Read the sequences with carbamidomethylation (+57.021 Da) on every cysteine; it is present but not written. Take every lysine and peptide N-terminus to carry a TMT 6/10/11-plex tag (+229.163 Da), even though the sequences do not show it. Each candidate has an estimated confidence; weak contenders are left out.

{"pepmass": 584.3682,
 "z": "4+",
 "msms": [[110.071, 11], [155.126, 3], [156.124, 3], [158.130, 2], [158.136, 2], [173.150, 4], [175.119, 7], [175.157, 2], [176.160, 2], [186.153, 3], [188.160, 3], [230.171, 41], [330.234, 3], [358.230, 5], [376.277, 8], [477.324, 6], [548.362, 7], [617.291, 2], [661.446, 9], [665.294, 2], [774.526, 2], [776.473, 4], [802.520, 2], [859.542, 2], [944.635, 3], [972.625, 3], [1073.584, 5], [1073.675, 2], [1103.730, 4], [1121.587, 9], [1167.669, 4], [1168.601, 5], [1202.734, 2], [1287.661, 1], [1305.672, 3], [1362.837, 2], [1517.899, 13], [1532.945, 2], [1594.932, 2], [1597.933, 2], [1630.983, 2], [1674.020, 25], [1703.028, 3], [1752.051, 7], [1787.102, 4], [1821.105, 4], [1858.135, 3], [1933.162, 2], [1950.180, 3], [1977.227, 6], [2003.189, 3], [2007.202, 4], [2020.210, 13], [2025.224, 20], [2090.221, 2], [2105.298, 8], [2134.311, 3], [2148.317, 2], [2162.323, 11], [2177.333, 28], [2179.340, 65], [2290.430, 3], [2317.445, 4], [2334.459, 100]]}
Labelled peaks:
376.277: y1
477.324: y2
548.362: y3
661.446: y4
776.473: y5
1362.837: y8
1532.945: y10
1977.227: y12
358.230: b1
802.520: b3
859.542: b4
972.625: b5
1073.675: b6
1674.020: b9
1787.102: b10
1858.135: b11
330.234: a1
774.526: a3
944.635: a5
2334.459: parent
230.171: whole tag
Sequences that fit:
1) QSKGLTQKDLATK: 99%
Elemental formula: C92[13C]16H188N22[15N]4O29 | Mass error: -0.7 ppm | Cleavages seen: 10 of 12 | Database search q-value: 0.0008 | Protein match: Endothelial differentiation-related factor 1 (EDF1, O60869) | Position in protein: 86-98 | Protein's organism: Homo sapiens | Neutral mass: 2333.444 Da

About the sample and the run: Taxon: Homo sapiens. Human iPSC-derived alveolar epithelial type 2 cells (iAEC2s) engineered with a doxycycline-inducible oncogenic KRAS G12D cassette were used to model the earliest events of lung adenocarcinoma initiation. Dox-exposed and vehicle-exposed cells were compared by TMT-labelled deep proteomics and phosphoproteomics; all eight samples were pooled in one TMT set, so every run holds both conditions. Sample conditions: strain: iPSC line with NKX2-1 GFP and SFTPC tdTomato reporters; material: iPSC-derived alveolar epithelial type 2 cells; genotype: doxycycline-inducible KRAS G12D in AAVS1; extract: whole proteome; tmt mix: doxycycline vs vehicle. The protease used was trypsin. Note that the instrument was Q Exactive HF-X. Fragments with a clear isotope pattern were recalculated as singly charged ions.